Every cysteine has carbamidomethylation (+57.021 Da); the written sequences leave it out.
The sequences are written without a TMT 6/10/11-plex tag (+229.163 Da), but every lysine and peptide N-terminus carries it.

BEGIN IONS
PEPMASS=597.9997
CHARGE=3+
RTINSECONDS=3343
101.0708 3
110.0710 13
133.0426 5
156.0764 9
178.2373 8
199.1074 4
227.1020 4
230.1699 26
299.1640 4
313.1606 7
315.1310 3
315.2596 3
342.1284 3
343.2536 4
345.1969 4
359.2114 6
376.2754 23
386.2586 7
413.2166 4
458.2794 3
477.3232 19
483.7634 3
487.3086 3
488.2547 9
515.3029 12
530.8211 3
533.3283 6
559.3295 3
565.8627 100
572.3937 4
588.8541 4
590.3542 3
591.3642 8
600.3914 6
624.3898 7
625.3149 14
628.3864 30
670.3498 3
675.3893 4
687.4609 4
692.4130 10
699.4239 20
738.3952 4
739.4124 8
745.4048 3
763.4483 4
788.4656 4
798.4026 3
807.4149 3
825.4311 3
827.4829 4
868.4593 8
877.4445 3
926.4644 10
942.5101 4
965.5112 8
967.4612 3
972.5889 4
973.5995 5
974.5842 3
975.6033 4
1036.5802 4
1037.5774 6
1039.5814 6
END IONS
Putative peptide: DLGLAQDSATNTK
Chance of being right: 99%
Modified residues: only the fixed ones | Precursor error: -0.4 ppm | Bond coverage: 12 of 12 | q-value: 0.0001 | Protein match: 3-hydroxyisobutyrate dehydrogenase (HIBADH, A0ABI7XB76) | Location: 285-297 | Protein's organism: Felis catus | Observed mass: 1790.977 Da | Stretches of unproven order: none
Assigned peaks: b4+ = 628.3864; cleaved tag = 230.1699; y1+ = 376.2754; b5+ = 699.4239; y2+ = 477.3232; b3+ = 515.3029; y4+ = 692.4130; y3+ = 591.3642; y7+ = 965.5112; a4+ = 600.3914; y4-NH3+ = 675.3893; b7+ = 942.5101; b6+ = 827.4829; y5+ = 763.4483; b1+ = 345.1969; a3+ = 487.3086; Imm-Q = 101.0708; b2+ = 458.2794; internal-AQD = 315.1310

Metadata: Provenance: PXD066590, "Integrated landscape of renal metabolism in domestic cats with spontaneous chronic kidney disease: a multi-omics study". Source organism: Felis catus. Sample conditions: material: kidney medulla. Proteins were proteolysed with trypsin. The instrument in this experiment was Orbitrap Fusion Lumos.